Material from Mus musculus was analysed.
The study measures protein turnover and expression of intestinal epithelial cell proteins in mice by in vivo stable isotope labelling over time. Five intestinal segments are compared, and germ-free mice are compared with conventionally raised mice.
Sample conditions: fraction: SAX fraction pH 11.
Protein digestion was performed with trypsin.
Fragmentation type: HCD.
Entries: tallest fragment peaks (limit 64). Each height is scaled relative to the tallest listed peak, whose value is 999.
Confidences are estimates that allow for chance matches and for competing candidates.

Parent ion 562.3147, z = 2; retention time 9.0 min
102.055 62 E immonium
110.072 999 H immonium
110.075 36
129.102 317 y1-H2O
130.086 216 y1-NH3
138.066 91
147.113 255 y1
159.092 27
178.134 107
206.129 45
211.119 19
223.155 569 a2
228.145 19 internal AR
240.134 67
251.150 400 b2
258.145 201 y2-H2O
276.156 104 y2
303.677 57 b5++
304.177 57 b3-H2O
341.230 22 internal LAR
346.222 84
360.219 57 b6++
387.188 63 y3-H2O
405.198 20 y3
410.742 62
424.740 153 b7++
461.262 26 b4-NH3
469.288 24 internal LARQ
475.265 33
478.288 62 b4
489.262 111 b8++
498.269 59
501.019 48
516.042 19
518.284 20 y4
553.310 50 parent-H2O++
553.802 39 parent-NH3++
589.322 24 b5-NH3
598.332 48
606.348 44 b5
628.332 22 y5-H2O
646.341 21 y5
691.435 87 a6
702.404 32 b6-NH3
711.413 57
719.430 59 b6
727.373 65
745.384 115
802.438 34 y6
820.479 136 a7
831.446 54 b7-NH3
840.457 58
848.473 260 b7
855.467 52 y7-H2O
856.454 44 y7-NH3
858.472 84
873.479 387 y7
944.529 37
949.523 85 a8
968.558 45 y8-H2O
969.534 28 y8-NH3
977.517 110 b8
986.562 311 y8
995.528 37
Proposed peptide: HLARQLEEK, 99%
Modifications: none; Mass error: +0.3 ppm; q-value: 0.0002; Protein match: MICOS complex subunit Mic19 (Chchd3, Q9CRB9); Residues: 122-130; Species: Mus musculus